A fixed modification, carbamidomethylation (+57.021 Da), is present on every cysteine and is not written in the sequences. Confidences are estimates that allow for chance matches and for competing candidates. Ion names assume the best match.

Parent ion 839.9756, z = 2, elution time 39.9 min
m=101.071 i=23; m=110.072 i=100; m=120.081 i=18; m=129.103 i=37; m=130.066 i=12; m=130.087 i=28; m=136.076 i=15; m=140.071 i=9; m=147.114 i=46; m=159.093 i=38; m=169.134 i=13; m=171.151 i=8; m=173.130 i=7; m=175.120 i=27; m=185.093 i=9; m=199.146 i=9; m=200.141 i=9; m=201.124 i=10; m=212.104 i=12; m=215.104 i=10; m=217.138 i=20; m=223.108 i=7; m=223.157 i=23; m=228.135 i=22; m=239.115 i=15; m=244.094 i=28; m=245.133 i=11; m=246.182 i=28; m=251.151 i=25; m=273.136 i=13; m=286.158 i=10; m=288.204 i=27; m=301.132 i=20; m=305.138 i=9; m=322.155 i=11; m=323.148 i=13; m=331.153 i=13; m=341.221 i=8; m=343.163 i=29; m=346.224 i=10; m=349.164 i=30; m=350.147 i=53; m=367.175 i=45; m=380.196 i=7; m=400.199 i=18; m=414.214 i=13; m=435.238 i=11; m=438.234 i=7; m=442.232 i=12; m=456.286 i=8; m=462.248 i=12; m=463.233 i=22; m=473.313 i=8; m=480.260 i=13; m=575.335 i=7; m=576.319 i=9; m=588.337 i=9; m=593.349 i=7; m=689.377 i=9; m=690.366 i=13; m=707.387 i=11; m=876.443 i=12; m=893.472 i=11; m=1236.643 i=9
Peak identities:
- y1 +K, 147.114
- y2 +V, 246.182
- y4 +QV, 473.313
- y5 +D, 588.337
- b3 +QTH, 367.175
- b4 +L, 480.260
- b5 +I, 593.349
- b6 +N, 707.387
- b7 +W, 893.472
- y1-H2O, 129.103
- y1-NH3, 130.087
- y4-NH3, 456.286
- b2-H2O, 212.104
- b3-H2O, 349.164
- b3-NH3, 350.147
- b4-H2O, 462.248
- b4-NH3, 463.233
- b5-H2O, 575.335
- b5-NH3, 576.319
- b6-H2O, 689.377
- b6-NH3, 690.366
- b7-NH3, 876.443
- b7-H2O++, 438.234
- a1, 101.071
- VV-CO internal, 171.151
- VV internal, 199.146
- IN-CO internal, 200.141
- VD internal, 215.104
- HL-CO internal, 223.157
- IN internal, 228.135
- TH internal, 239.115
- DQ internal, 244.094
- HL internal, 251.151
- NW-CO internal, 273.136
- WV internal, 286.158
- NW internal, 301.132
- LIN internal, 341.221
- VDQ internal, 343.163
- NWV internal, 400.199
- INW internal, 414.214
- VVDQ internal, 442.232
- immonium H, 110.072
- immonium W, 159.093
Sequence: QTHLINWVVDQVVK (confidence 99%)
PTMs: none; Molecular formula: C77H123N21O21; Monoisotopic mass: 1677.9202 Da; Bonds covered: 9 of 13; Observed mass: 1677.937 Da; Stretches of unproven order: Q1-H3, Q11-V12

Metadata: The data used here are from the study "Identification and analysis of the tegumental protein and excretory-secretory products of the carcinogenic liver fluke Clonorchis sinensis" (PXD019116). The study's record names Rattus norvegicus and Clonorchis sinensis. The sample: time: adult stage. For digestion, trypsin was used. The data come from LTQ Orbitrap Elite.